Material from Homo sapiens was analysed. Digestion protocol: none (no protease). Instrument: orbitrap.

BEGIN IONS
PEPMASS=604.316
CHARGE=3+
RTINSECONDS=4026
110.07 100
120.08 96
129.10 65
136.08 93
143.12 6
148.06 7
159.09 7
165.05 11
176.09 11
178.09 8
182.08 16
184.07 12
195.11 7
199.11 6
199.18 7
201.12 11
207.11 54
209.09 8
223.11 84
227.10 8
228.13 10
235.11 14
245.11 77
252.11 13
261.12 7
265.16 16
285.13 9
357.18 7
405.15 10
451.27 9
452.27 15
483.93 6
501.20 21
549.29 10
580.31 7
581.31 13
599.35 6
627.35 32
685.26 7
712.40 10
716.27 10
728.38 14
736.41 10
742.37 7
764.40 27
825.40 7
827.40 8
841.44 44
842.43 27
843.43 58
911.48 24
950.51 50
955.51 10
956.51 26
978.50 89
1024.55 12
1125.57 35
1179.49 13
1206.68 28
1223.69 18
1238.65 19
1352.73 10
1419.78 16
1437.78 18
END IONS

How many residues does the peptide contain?
Length: 15 residues.

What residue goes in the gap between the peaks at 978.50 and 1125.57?
The two peaks differ by 147.07; this matches phenylalanine (F), residue mass 147.07.

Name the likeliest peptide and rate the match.
VDLREVEHFLKAEPE
Confidence: 99%

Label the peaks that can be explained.
110.07 imm H, 120.08 imm F, 148.06 y1, 227.10 y2-H2O, 245.11 y2, 712.40 b6, 841.44 b7, 950.51 a8, 978.50 b8, 1125.57 b9, 1238.65 b10, 1419.78 b12-H2O, 1437.78 b12

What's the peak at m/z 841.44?
The m/z 841.44 peak is b7, meaning the first 7 residues (VDLREVE), charge 1+.